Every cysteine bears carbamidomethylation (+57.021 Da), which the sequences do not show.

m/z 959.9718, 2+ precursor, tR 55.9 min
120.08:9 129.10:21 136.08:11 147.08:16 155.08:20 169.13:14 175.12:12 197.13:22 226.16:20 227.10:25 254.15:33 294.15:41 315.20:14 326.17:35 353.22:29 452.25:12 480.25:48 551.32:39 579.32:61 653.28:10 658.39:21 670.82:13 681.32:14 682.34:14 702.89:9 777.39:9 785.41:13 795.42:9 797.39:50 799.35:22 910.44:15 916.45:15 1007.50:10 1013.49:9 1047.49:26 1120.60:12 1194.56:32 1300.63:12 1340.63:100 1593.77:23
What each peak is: {"F immonium": 120.08, "y_1": 147.08, "int. PG": 155.08, "a_2": 169.13, "b_2": 197.13, "int. PE": 227.10, "int. PGV": 254.15, "y_2": 294.15, "b_3": 326.17, "a_5": 452.25, "b_5": 480.25, "a_6": 551.32, "b_6": 579.32, "y_11++": 670.82, "y_14++": 797.39, "y_6": 799.35, "y_16++": 910.44, "y_8": 1013.49, "b_11": 1120.60, "y_11": 1340.63, "y_14": 1593.77}
Candidate peptides: {"VPEPGVPTETIKDMMFQ": 0.99}
Mods: none | Chemical formula: C85H135N19O27S2 | Calculated monoisotopic mass: 1917.9216 Da | Bond coverage: 9 of 16 | Taxon: Homo sapiens | Measured neutral mass: 1917.929 Da

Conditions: This one is from Homo sapiens. The technique used to fragment the peptides was HCD.